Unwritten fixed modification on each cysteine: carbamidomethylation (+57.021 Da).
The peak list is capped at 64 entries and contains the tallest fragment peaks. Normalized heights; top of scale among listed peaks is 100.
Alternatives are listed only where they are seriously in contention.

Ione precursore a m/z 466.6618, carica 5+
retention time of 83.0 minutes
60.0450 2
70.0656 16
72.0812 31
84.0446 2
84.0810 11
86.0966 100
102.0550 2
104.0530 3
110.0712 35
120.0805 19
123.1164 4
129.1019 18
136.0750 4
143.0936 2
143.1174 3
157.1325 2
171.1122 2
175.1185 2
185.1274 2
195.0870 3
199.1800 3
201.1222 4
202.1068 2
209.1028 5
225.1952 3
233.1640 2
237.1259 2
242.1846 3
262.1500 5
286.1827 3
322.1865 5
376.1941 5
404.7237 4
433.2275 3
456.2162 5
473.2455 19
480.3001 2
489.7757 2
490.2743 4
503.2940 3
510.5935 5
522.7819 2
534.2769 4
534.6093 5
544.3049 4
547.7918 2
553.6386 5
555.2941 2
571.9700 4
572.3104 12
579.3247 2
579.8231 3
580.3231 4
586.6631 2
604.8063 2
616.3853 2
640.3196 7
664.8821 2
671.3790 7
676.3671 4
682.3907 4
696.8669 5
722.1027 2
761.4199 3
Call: LKFNLLAHLADDLGHVVPNSR
Probability: 0.99
Other candidates: -
Modifications: none; Monoisotopic mass: 2328.2702 Da; Matched intensity: 82%; Cleavages seen: 17 of 20; Source protein: Large ribosomal subunit protein mL50 (MRPL50, Q8N5N7); Order not fixed by the main ion series: L1-K2, F3-N4
Labelled peaks:
60.0450 2 = Imm-S
70.0656 16 = Imm-P
72.0812 31 = Imm-V
84.0446 2 = ?
84.0810 11 = Imm-K-NH3
86.0966 100 = Imm-L/I
102.0550 2 = ?
104.0530 3 = ?
110.0712 35 = Imm-H
120.0805 19 = Imm-F
123.1164 4 = ?
129.1019 18 = ?
136.0750 4 = ?
143.0936 2 = ?
143.1174 3 = int LG-CO
157.1325 2 = int LA-CO
171.1122 2 = int LG
175.1185 2 = y1
185.1274 2 = int LA
195.0870 3 = int GH
199.1800 3 = ?
201.1222 4 = ?
202.1068 2 = ?
209.1028 5 = int AH
225.1952 3 = ?
233.1640 2 = ?
237.1259 2 = y4^2
242.1846 3 = b2
262.1500 5 = y2
286.1827 3 = ?
322.1865 5 = int LAH
376.1941 5 = y3
404.7237 4 = y7^2
433.2275 3 = y8^2
456.2162 5 = y4-NH3
473.2455 19 = y4
480.3001 2 = ?
489.7757 2 = y9^2
490.2743 4 = ?
503.2940 3 = b4
510.5935 5 = y14^3
522.7819 2 = ?
534.2769 4 = y15^3
534.6093 5 = y15^3 M+1
544.3049 4 = ?
547.7918 2 = ?
553.6386 5 = b15^3
555.2941 2 = y5-NH3
571.9700 4 = y16^3
572.3104 12 = y5
579.3247 2 = ?
579.8231 3 = ?
580.3231 4 = ?
586.6631 2 = b16^3
604.8063 2 = y11^2
616.3853 2 = b5
640.3196 7 = y12^2
664.8821 2 = ?
671.3790 7 = y6
676.3671 4 = b12^2
682.3907 4 = ?
696.8669 5 = y13^2
722.1027 2 = ?
761.4199 3 = b14^2

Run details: Sampled organism(s): Homo sapiens. Experimental condition: strain: U2OS; material: cells; method: SILAC labelling, Q Exactive. The protease used was trypsin. The peptide ions were fragmented by HCD.